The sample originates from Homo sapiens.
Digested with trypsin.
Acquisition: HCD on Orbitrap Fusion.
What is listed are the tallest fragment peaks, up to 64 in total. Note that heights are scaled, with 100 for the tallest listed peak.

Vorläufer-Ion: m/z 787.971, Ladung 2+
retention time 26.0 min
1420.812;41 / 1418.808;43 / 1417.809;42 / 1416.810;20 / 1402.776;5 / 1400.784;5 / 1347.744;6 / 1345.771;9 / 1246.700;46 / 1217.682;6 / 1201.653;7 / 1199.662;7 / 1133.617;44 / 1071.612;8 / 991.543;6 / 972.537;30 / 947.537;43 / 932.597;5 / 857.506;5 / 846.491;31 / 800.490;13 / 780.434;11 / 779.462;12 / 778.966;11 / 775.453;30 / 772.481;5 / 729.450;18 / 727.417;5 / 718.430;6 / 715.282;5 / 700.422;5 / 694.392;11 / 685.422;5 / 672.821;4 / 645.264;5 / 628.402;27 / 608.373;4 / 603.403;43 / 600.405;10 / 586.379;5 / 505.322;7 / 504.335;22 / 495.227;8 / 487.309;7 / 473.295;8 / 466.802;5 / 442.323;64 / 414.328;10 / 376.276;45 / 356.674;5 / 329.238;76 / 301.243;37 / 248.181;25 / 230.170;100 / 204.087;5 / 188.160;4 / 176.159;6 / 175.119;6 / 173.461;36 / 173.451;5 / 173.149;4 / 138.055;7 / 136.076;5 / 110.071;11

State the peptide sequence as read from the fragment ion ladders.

The neutral mass calculated from the precursor m/z 787.971 and charge 2+ is 1573.927 Da.

y series, read from the C-terminus, beginning at water plus a proton (19.018):
y1 376.276: +357.258 = K(+229.16)
y2 504.335: +128.059 = Q
y3 603.403: +99.068 = V
y4 718.430: +115.027 = D
y5 775.453: +57.023 = G
y6 846.491: +71.038 = A
y7 947.537: +101.046 = T
y8 1133.617: +186.080 = W
y9 1246.700: +113.083 = L/I
MH+ exceeds the last y ion by 328.23, corresponding to V with the terminal +229.16

Take a proton (1.007) as the start and read the b series from the N-terminus:
b1 329.238: +328.231 = V with the terminal +229.16
b2 442.323: +113.085 = L/I
b3 628.402: +186.079 = W
b4 729.450: +101.048 = T
b5 800.490: +71.040 = A
b6 857.506: +57.016 = G
b7 972.537: +115.031 = D
b8 1071.612: +99.075 = V
b9 1199.662: +128.050 = Q
Gap from the last b ion to MH+ - H2O: 357.26 = K(+229.16)

matched_peptide = (tmt)-VIWTAGDVQK(tmt); calculated_mass = 1573.923 Da. Note that the steps do not separate L from I.

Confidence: confident
Labelled peaks:
ion	m/z
whole tag	230.170
a1	301.243
b1	329.238
y1	376.276
a2	414.328
b2	442.323
y2-NH3	487.309
y2	504.335
y3-NH3	586.379
a3	600.405
y3	603.403
b3	628.402
y4-H2O	700.422
y4	718.430
b4	729.450
y5	775.453
precursor-H2O++	778.966
precursor-NH3++	779.462
b5	800.490
y6	846.491
b6	857.506
y7	947.537
b7	972.537
b8	1071.612
y8	1133.617
b9	1199.662
y9	1246.700